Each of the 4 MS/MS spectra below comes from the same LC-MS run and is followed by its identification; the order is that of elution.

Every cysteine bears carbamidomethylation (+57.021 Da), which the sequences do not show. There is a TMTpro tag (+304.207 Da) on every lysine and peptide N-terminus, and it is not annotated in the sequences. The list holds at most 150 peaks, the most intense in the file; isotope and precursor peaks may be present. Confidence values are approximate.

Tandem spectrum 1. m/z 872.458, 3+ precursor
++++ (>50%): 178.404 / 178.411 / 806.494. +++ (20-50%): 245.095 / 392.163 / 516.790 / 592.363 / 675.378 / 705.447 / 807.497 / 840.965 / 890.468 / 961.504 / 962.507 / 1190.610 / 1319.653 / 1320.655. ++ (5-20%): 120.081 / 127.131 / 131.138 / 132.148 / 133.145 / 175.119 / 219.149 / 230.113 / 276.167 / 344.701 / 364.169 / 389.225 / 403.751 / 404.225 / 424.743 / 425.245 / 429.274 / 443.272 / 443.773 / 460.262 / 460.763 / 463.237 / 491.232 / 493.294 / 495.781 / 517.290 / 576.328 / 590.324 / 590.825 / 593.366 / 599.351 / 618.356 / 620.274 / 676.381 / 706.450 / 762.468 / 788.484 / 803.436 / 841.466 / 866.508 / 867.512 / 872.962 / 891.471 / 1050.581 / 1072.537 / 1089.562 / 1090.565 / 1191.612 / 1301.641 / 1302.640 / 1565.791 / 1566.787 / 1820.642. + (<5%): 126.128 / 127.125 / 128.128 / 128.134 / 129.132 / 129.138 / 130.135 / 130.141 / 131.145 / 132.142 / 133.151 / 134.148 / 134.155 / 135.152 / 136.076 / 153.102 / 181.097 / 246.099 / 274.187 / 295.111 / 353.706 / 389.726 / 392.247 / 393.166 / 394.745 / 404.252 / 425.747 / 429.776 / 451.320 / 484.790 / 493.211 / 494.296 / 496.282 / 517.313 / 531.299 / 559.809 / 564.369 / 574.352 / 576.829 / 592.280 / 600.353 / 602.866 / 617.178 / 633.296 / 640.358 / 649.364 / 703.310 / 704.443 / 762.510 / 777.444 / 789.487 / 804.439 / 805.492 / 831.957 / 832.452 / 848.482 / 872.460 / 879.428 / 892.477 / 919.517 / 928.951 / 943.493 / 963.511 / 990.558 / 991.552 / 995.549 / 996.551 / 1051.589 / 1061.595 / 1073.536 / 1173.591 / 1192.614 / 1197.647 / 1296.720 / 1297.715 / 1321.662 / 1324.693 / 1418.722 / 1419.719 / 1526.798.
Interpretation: STVLTPM[+15.9949]FVETQASQGTLQTR
Match confidence: confident
Formula: C106[13C]7H188N28[15N]2O38S
Cleavages seen: 19 of 20
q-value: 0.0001
Residues the ladder does not order: P6-M7
Annotated peaks: 175.119 -> y1 +R; 276.167 -> y2 +T; 404.225 -> y3 +Q; 517.313 -> y4 +L; 618.356 -> y5 +T; 675.378 -> y6 +G; 803.436 -> y7 +Q; 890.468 -> y8 +S; 961.504 -> y9 +A; 1089.562 -> y10 +Q; 1190.610 -> y11 +T; 1319.653 -> y12 +E; 1418.722 -> y13 +V; 1565.791 -> y14 +F; 392.247 -> b1 +S; 493.294 -> b2 +T; 592.363 -> b3 +V; 705.447 -> b4 +L; 806.494 -> b5 +T; 1050.581 -> b7 +PM[+15.9949]; 1197.647 -> b8 +F; 1296.720 -> b9 +V; 1526.798 -> b11 +ET; 943.493 -> y9-18; 1072.537 -> y10-17; 1173.591 -> y11-17; 1301.641 -> y12-18; 574.352 -> b3-18; 788.484 -> b5-18; 564.369 -> a3; 872.460 -> prec^3; 230.113 -> internal TQ; 245.095 -> internal PM[+15.9949]; 295.111 -> internal M[+15.9949]F; 392.163 -> internal PM[+15.9949]F; 491.232 -> internal PM[+15.9949]FV; 493.211 -> internal TPM[+15.9949]F; 620.274 -> internal PM[+15.9949]FVE; 120.081 -> Imm-F; 126.128 -> tag reporter; 127.125 -> tag reporter; 127.131 -> tag reporter; 128.128 -> tag reporter; 128.134 -> tag reporter; 129.132 -> tag reporter; 129.138 -> tag reporter; 130.135 -> tag reporter; 130.141 -> tag reporter; 131.138 -> tag reporter; 131.145 -> tag reporter; 132.142 -> tag reporter; 132.148 -> tag reporter; 133.145 -> tag reporter; 133.151 -> tag reporter; 134.148 -> tag reporter; 134.155 -> tag reporter; 135.152 -> tag reporter; 246.099 -> internal PM[+15.9949] iso1; 393.166 -> internal PM[+15.9949]F iso1; 494.296 -> b2 iso1; 593.366 -> b3 iso1; 676.381 -> y6 iso1; 706.450 -> b4 iso1; 789.487 -> b5-18 iso1; 804.439 -> y7 iso1; 807.497 -> b5 iso1; 891.471 -> y8 iso1; 892.477 -> y8 iso2; 962.507 -> y9 iso1; 963.511 -> y9 iso2; 1051.589 -> b7 iso1; 1073.536 -> y10-17 iso1; 1090.565 -> y10 iso1; 1191.612 -> y11 iso1; 1192.614 -> y11 iso2; 1297.715 -> b9 iso1; 1302.640 -> y12-18 iso1; 1320.655 -> y12 iso1; 1321.662 -> y12 iso2; 1419.719 -> y13 iso1; 1566.787 -> y14 iso1

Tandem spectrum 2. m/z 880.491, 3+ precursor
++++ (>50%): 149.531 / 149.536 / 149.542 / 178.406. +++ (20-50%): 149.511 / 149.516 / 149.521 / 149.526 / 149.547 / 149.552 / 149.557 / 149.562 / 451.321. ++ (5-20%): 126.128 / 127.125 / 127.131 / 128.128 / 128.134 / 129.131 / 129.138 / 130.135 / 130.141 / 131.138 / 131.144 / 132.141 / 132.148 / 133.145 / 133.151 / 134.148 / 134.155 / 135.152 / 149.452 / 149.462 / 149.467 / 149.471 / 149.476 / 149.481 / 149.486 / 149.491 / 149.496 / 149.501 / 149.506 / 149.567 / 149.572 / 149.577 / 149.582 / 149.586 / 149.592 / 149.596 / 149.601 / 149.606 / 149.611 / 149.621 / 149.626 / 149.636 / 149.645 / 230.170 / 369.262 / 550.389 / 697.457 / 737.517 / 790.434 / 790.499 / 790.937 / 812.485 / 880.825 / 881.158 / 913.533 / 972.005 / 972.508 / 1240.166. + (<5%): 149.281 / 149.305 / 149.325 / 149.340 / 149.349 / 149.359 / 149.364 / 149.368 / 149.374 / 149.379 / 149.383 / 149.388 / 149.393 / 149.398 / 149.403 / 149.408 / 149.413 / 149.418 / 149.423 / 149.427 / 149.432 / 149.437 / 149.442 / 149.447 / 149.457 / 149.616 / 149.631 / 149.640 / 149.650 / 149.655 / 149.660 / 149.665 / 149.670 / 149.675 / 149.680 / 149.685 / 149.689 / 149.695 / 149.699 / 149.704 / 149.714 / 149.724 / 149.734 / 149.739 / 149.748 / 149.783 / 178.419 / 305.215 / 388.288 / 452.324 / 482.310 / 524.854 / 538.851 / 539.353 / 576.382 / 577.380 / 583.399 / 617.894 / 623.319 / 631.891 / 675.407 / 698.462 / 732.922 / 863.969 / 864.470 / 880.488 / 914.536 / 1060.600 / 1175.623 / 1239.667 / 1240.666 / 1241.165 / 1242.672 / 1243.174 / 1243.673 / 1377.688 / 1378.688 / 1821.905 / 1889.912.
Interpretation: KPELWSDDFTDFVK
Match confidence: fairly confident
Formula: C105[13C]21H190N20[15N]6O34
Cleavages seen: 12 of 13
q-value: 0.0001
Residues the ladder does not order: P2-E3
Annotated peaks: 451.321 -> y1 +K; 550.389 -> y2 +V; 697.457 -> y3 +F; 812.485 -> y4 +D; 913.533 -> y5 +T; 1060.600 -> y6 +F; 1175.623 -> y7 +D; 1377.688 -> y9 +SD; 737.517 -> b1 +K; 369.262 -> b1^2; 482.310 -> b3^2 +PE; 538.851 -> b4^2 +L; 631.891 -> b5^2 +W; 675.407 -> b6^2 +S; 732.922 -> b7^2 +D; 790.434 -> b8^2 +D; 863.969 -> b9^2 +F; 972.005 -> b11^2 +TD; 880.488 -> prec^3; 305.215 -> tag ion; 126.128 -> tag reporter; 127.125 -> tag reporter; 127.131 -> tag reporter; 128.128 -> tag reporter; 128.134 -> tag reporter; 129.131 -> tag reporter; 129.138 -> tag reporter; 130.135 -> tag reporter; 130.141 -> tag reporter; 131.138 -> tag reporter; 131.144 -> tag reporter; 132.141 -> tag reporter; 132.148 -> tag reporter; 133.145 -> tag reporter; 133.151 -> tag reporter; 134.148 -> tag reporter; 134.155 -> tag reporter; 135.152 -> tag reporter; 452.324 -> y1 iso1; 539.353 -> b4^2 iso1; 698.462 -> y3 iso1; 790.937 -> b8^2 iso1; 864.470 -> b9^2 iso1; 914.536 -> y5 iso1; 972.508 -> b11^2 iso1; 1378.688 -> y9 iso1

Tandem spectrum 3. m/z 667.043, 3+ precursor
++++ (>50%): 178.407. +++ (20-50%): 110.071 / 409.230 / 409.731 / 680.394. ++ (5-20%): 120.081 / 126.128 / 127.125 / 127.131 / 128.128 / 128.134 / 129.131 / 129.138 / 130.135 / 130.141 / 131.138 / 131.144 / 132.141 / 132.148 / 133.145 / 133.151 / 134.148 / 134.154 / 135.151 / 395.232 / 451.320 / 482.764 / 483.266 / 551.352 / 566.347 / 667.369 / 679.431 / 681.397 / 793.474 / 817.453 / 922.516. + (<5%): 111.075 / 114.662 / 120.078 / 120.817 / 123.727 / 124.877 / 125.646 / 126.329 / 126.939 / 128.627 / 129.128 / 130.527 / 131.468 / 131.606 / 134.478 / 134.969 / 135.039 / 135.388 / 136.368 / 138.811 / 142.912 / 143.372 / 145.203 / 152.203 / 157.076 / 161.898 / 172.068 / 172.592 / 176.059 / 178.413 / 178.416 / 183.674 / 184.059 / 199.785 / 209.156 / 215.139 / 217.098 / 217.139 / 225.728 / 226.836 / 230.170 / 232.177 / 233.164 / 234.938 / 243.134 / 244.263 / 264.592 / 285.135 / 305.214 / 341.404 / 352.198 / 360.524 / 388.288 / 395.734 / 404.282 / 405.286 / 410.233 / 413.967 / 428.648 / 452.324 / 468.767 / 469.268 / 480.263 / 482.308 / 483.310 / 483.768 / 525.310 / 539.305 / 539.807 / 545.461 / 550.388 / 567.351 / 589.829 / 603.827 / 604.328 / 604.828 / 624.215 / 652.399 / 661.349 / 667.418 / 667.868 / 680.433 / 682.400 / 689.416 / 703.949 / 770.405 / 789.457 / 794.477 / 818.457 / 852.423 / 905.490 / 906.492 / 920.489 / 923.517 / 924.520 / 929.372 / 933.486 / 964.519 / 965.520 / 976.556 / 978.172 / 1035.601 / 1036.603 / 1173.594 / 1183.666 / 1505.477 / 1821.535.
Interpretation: VFEHFLENLDK
Match confidence: confident
Formula: C81[13C]14H145N17[15N]4O25
Cleavages seen: 10 of 10
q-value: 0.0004
Residues the ladder does not order: none
Annotated peaks: 451.320 -> y1 +K; 566.347 -> y2 +D; 679.431 -> y3 +L; 793.474 -> y4 +N; 922.516 -> y5 +E; 1035.601 -> y6 +L; 404.282 -> b1 +V; 551.352 -> b2 +F; 680.394 -> b3 +E; 817.453 -> b4 +H; 409.230 -> b4^2; 964.519 -> b5 +F; 482.764 -> b5^2; 539.305 -> b6^2 +L; 603.827 -> b7^2 +E; 905.490 -> y5-17; 652.399 -> a3; 789.457 -> a4; 215.139 -> internal LE-28; 243.134 -> internal LE; 285.135 -> internal HF; 110.071 -> Imm-H; 120.081 -> Imm-F; 305.214 -> tag ion; 126.128 -> tag reporter; 127.125 -> tag reporter; 127.131 -> tag reporter; 128.128 -> tag reporter; 128.134 -> tag reporter; 129.128 -> tag reporter; 129.131 -> tag reporter; 129.138 -> tag reporter; 130.135 -> tag reporter; 130.141 -> tag reporter; 131.138 -> tag reporter; 131.144 -> tag reporter; 132.141 -> tag reporter; 132.148 -> tag reporter; 133.145 -> tag reporter; 133.151 -> tag reporter; 134.148 -> tag reporter; 134.154 -> tag reporter; 135.151 -> tag reporter; 111.075 -> Imm-H iso1; 405.286 -> b1 iso1; 409.731 -> b4^2 iso1; 410.233 -> b4^2 iso2; 452.324 -> y1 iso1; 483.266 -> b5^2 iso1; 483.768 -> b5^2 iso2; 567.351 -> y2 iso1; 604.328 -> b7^2 iso1; 604.828 -> b7^2 iso2; 680.433 -> y3 iso1; 681.397 -> b3 iso1; 682.400 -> b3 iso2; 794.477 -> y4 iso1; 818.457 -> b4 iso1; 906.492 -> y5-17 iso1; 923.517 -> y5 iso1; 924.520 -> y5 iso2; 965.520 -> b5 iso1; 1036.603 -> y6 iso1

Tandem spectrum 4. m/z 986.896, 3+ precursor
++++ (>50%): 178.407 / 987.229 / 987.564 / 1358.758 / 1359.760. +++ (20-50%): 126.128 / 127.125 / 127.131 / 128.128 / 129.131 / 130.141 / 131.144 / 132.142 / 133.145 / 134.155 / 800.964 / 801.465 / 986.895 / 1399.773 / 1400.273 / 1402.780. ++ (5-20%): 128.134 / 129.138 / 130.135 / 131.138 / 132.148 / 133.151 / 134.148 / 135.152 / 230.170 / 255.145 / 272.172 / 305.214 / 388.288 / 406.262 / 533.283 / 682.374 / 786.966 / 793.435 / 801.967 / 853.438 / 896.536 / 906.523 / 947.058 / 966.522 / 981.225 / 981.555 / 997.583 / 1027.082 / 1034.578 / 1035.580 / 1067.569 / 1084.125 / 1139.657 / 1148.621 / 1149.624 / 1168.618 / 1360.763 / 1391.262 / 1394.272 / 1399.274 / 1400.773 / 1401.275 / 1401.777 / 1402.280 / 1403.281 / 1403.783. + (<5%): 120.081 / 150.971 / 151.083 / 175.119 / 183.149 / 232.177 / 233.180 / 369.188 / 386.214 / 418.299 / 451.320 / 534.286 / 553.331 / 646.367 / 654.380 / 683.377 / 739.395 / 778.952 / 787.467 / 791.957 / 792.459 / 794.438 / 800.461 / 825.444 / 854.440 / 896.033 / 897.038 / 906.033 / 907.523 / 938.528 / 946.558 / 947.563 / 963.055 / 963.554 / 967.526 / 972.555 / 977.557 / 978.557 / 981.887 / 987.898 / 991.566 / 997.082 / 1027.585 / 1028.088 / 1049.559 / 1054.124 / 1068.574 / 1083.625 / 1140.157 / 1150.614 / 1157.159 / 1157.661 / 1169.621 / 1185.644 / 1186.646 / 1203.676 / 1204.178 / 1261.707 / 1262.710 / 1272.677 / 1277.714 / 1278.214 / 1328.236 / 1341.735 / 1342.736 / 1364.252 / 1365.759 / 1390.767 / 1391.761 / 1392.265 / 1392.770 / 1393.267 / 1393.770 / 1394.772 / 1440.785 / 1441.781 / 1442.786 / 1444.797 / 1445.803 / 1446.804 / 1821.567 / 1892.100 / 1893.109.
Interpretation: TFEGNLTTKPINGAIFIFNPR
Match confidence: confident
Formula: C125[13C]14H218N30[15N]4O36
Cleavages seen: 20 of 20
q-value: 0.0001
Residues the ladder does not order: none
Annotated peaks: 175.119 -> y1 +R; 272.172 -> y2 +P; 386.214 -> y3 +N; 533.283 -> y4 +F; 646.367 -> y5 +I; 793.435 -> y6 +F; 906.523 -> y7 +I; 977.557 -> y8 +A; 1034.578 -> y9 +G; 1148.621 -> y10 +N; 1261.707 -> y11 +I; 1358.758 -> y12 +P; 896.033 -> y13^2 +K; 1892.100 -> y14 +T; 946.558 -> y14^2; 997.082 -> y15^2 +T; 1203.676 -> y19^2; 406.262 -> b1 +T; 553.331 -> b2 +F; 682.374 -> b3 +E; 739.395 -> b4 +G; 853.438 -> b5 +N; 966.522 -> b6 +L; 1067.569 -> b7 +T; 1168.618 -> b8 +T; 800.964 -> b9^2 +K; 906.033 -> b11^2 +PI; 963.055 -> b12^2 +N; 991.566 -> b13^2 +G; 1027.082 -> b14^2 +A; 1083.625 -> b15^2 +I; 1157.159 -> b16^2 +F; 255.145 -> y2-17; 369.188 -> y3-17; 1341.735 -> y12-17; 1049.559 -> b7-18; 791.957 -> b9-18^2; 654.380 -> a3; 825.444 -> a5; 938.528 -> a6; 981.225 -> prec-17^3; 986.895 -> prec^3; 120.081 -> Imm-F; 305.214 -> tag ion; 126.128 -> tag reporter; 127.125 -> tag reporter; 127.131 -> tag reporter; 128.128 -> tag reporter; 128.134 -> tag reporter; 129.131 -> tag reporter; 129.138 -> tag reporter; 130.135 -> tag reporter; 130.141 -> tag reporter; 131.138 -> tag reporter; 131.144 -> tag reporter; 132.142 -> tag reporter; 132.148 -> tag reporter; 133.145 -> tag reporter; 133.151 -> tag reporter; 134.148 -> tag reporter; 134.155 -> tag reporter; 135.152 -> tag reporter; 534.286 -> y4 iso1; 683.377 -> b3 iso1; 792.459 -> b9-18^2 iso1; 794.438 -> y6 iso1; 801.465 -> b9^2 iso1; 801.967 -> b9^2 iso2; 854.440 -> b5 iso1; 896.536 -> y13^2 iso1; 897.038 -> y13^2 iso2; 907.523 -> y7 iso1; 947.058 -> y14^2 iso1; 947.563 -> y14^2 iso2; 963.554 -> b12^2 iso1; 967.526 -> b6 iso1; 978.557 -> y8 iso1; 981.555 -> prec-17^3 iso1; 981.887 -> prec-17^3 iso2; 997.583 -> y15^2 iso1; 1027.585 -> b14^2 iso1; 1028.088 -> b14^2 iso2; 1035.580 -> y9 iso1; 1068.574 -> b7 iso1; 1084.125 -> b15^2 iso1; 1149.624 -> y10 iso1; 1157.661 -> b16^2 iso1; 1169.621 -> b8 iso1; 1204.178 -> y19^2 iso1; 1262.710 -> y11 iso1; 1342.736 -> y12-17 iso1; 1359.760 -> y12 iso1; 1360.763 -> y12 iso2; 1893.109 -> y14 iso1

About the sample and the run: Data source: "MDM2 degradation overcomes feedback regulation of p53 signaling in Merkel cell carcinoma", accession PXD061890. Sampled organism(s): Homo sapiens. The enzyme used for digestion was trypsin. Setup: Orbitrap Fusion Lumos, HCD.